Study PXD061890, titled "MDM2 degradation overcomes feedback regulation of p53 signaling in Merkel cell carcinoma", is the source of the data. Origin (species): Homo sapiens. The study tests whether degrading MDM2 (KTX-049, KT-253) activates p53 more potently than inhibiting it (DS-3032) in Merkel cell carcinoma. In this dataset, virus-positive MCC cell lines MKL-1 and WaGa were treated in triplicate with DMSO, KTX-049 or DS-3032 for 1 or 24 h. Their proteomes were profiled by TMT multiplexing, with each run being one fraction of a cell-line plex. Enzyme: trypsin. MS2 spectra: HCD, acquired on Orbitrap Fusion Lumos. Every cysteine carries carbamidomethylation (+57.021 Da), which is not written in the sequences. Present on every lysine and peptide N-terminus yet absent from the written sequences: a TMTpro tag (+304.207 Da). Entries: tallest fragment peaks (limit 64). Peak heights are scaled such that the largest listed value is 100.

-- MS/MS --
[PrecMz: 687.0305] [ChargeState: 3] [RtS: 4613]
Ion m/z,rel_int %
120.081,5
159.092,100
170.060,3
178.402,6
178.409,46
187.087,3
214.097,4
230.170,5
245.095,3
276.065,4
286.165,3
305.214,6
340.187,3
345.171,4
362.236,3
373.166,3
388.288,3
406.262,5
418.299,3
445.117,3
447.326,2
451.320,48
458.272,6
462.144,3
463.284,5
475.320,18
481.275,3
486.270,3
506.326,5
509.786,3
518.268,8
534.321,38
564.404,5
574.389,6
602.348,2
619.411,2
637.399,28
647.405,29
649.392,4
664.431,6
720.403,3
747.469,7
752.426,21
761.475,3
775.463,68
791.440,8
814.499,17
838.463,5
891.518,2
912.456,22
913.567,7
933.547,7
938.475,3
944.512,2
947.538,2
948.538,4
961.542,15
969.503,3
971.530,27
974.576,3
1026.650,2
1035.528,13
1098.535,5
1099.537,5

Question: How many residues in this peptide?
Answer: Residue count: 11.

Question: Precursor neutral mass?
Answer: The m/z less the proton mass (1.00728), all multiplied by 3, is 2058.070 Da.

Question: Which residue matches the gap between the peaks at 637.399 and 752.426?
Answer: The gap equals 115.027 and corresponds to aspartate (D), which has a residue mass of 115.027.

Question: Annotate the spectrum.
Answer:
mz,ion
451.320,y1
637.399,y2
752.426,y3
912.456,y4
1098.535,y5
406.262,b1
463.284,b2
534.321,b3
647.405,b4
775.463,b5
961.542,b6
944.512,b6-NH3
506.326,a3
619.411,a4
747.469,a5
933.547,a6
276.065,CD internal
345.171,WW-CO internal
373.166,WW internal
462.144,WCD internal
159.092,Imm-W
305.214,tag ion
1099.537,y5+i

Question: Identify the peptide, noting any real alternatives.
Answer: TGALQWWCDWK 99%